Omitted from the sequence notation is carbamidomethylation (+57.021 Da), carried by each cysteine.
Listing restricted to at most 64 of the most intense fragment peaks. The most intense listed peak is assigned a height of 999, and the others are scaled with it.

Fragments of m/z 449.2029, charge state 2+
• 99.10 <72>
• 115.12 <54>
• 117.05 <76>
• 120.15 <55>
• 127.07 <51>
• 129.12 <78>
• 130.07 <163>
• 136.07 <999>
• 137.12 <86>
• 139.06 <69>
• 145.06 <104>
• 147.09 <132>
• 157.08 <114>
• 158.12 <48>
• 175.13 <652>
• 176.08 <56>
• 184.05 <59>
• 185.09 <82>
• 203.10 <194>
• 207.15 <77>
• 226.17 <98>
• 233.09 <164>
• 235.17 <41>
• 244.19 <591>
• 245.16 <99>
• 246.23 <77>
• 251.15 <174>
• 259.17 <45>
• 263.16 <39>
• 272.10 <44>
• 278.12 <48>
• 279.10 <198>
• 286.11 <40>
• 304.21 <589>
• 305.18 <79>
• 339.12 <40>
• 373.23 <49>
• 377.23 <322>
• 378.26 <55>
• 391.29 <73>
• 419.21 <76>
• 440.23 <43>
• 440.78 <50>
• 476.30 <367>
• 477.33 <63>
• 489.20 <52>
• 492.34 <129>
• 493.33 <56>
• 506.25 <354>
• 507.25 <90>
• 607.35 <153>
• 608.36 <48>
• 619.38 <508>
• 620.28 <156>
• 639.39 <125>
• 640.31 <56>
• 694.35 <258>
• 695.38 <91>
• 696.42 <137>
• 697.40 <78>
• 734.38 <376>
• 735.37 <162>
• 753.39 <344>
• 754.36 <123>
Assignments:
ion	m/z
y_1	175.13
y_2	304.21
y_5	619.38
y_6	734.38
y_4	506.25
b_2	279.10
a_2	251.15
y_6 M+1	735.37
y_5 M+1	620.28
y_1-H2O	157.08
y_4 M+1	507.25
y_3	419.21
y_4-NH3	489.20
parent-H2O^2	440.23
y_2-H2O	286.11
Call: YDISDER
Certainty: high
Molecular formula: C37H56N10O16; Calculated mass: 896.3876 Da; Error: +4.1 ppm; Matched intensity: 36%; Cleavages seen: 6 of 6; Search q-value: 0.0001

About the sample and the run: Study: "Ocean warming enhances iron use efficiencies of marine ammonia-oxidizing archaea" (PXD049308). The origin of the sample is Nitrosopumilus maritimus SCM1. Sample conditions: strain: SCM1; material: whole cells; medium: trace metal clean medium with 1 mM ammonia. The proteins underwent trypsin digestion. Recorded on Orbitrap Fusion. Fragment m/z values are accurate only to about 0.5.